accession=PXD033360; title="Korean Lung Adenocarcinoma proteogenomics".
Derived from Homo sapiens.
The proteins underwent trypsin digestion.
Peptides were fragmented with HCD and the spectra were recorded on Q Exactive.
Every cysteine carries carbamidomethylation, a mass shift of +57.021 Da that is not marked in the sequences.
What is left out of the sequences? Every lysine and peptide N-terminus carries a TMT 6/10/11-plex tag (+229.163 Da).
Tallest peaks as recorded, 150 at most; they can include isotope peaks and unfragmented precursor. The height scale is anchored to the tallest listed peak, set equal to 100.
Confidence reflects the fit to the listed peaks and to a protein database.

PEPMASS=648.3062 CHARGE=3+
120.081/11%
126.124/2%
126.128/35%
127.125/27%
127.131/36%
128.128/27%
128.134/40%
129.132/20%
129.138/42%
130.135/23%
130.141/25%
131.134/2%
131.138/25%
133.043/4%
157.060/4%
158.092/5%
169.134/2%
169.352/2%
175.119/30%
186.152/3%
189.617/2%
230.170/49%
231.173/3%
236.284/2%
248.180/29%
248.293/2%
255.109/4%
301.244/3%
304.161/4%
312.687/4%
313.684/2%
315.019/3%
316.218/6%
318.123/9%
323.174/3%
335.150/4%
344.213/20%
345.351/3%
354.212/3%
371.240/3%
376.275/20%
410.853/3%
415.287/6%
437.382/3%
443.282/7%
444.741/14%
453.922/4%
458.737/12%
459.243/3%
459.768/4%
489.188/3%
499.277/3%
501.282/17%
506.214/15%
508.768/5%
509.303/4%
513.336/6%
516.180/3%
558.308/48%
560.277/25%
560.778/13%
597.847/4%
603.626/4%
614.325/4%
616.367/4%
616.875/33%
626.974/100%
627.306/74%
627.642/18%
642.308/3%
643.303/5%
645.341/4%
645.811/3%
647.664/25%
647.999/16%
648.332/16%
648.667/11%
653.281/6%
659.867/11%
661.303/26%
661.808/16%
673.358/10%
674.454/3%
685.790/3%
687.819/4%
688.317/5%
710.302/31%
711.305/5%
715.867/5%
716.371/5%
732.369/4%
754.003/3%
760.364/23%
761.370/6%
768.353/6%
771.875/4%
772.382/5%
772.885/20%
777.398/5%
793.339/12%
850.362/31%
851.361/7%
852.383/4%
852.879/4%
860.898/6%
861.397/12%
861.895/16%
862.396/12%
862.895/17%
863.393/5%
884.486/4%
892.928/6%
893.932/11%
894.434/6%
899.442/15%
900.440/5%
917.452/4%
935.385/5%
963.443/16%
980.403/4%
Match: NVDSDRLGM[Oxidation]GFGNCR, probability 99%
PTMs: oxidation on M9
Chemical formula: C75[13C]4H128N25[15N]O27S2
Monoisotopic mass: 1941.8988 Da
Backbone bonds with an ion: 11 of 14
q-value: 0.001
Species: Homo sapiens
Observed mass: 1941.897 Da
Identified fragments: 120.081 (F immonium); 126.124 (tag reporter); 126.128 (tag reporter); 127.125 (tag reporter); 127.131 (tag reporter); 128.128 (tag reporter); 128.134 (tag reporter); 129.132 (tag reporter); 129.138 (tag reporter); 130.135 (tag reporter); 130.141 (tag reporter); 131.134 (tag reporter); 131.138 (tag reporter); 133.043 (C(cam) immonium); 158.092 (y1-NH3); 175.119 (y1); 230.170 (intact tag); 231.173 (intact tag isotope); 316.218 (a1); 318.123 (y2-NH3); 335.150 (y2); 344.213 (b1); 415.287 (a2); 443.282 (b2); 458.737 (b6++); 459.243 (b6++ isotope); 489.188 (y4-NH3); 506.214 (y4); 558.308 (b3); 626.974 (parent-CH4SO+++); 627.306 (parent-CH4SO+++ isotope); 627.642 (parent-CH4SO+++ 2nd isotope); 642.308 (parent-H2O+++); 645.341 (b4); 653.281 (y5); 710.302 (y6); 711.305 (y6 isotope); 732.369 (a5); 760.364 (b5); 761.370 (b5 isotope); 793.339 (y7-CH4SO); 850.362 (y8-CH4SO); 851.361 (y8-CH4SO isotope); 899.442 (b6-NH3); 900.440 (b6-NH3 isotope); 963.443 (y9-CH4SO)